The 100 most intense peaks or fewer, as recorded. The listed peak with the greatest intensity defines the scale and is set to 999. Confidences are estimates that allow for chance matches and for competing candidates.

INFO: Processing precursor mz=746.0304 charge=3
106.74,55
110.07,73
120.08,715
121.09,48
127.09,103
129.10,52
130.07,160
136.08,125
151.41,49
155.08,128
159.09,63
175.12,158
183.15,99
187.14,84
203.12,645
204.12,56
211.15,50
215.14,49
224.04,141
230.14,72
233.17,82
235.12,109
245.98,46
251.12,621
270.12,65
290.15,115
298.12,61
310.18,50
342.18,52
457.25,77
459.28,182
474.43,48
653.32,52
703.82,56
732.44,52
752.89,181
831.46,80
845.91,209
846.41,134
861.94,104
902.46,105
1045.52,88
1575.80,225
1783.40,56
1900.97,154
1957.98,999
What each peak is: 175.12 [y1 +R] | 459.28 [y4 +GAR] | 230.14 [y4^2+] | 831.46 [y8] | 752.89 [y14^2+] | 1575.80 [y15 +A] | 845.91 [y16^2+ +D] | 902.46 [y17^2+ +L] | 1900.97 [y18 +P] | 1957.98 [y19 +G] | 251.12 [a2] | 127.09 [int(GP-28)] | 155.08 [int(GP)] | 183.15 [int(PL-28)] | 211.15 [int(PL)] | 120.08 [immonium F] | 159.09 [immonium W] | 121.09 [immonium F M+1]
Sequence: FMGPLDASIAWSESGLDGARR
Estimated probability: 90%
Other contenders: none close
Modified residues: none; Mass error: -2.2 ppm; Intensity explained: 60%; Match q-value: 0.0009; Protein match: Leucine--tRNA ligase (leuS, P36430); Taxon: Bacillus subtilis; Peptide ends: one end was not made by the enzyme

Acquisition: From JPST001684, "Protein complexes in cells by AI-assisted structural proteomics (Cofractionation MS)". Source species: Bacillus subtilis subsp. subtilis str. 168. Sample details: strain: 168. Digestion enzyme: trypsin. Mass spectrometer used: Q Exactive.